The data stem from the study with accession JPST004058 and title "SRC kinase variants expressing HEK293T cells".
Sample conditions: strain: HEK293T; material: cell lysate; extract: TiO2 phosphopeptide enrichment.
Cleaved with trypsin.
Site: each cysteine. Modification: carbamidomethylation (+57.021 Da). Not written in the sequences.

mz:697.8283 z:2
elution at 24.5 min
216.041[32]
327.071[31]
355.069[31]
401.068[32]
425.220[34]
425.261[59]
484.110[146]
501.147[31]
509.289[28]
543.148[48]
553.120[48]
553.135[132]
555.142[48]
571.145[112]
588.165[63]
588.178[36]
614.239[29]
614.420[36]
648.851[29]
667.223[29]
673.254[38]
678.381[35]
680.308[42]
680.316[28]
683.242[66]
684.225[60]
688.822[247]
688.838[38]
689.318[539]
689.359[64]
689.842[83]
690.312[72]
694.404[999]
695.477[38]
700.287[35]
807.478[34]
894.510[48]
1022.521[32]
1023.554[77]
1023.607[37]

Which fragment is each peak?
{"y(3) +HIR": 425.261, "y(6) +PAT": 694.404, "y(7) +L": 807.478, "y(8) +S": 894.510, "y(9) +E": 1023.554, "b(4)": 588.165, "y(4)-NH3": 509.289, "b(2)-NH3": 355.069, "b(3)-NH3": 484.110, "b(4)-NH3": 571.145, "b(5)-H2O": 683.242, "b(5)-NH3": 684.225, "prec-H2O++": 688.822, "prec-NH3++": 689.318, "imm. Y(ph)": 216.041}

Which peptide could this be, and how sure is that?
QY(+79.97)ESLPATHIR
How sure: confident, 99%

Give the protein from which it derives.
Metastasis-associated protein MTA3 (MTA3, Q9BTC8), residues 96 to 106.

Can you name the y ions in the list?
y3, y6, y7, y8 and y9.

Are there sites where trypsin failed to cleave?
Missed cleavages: none.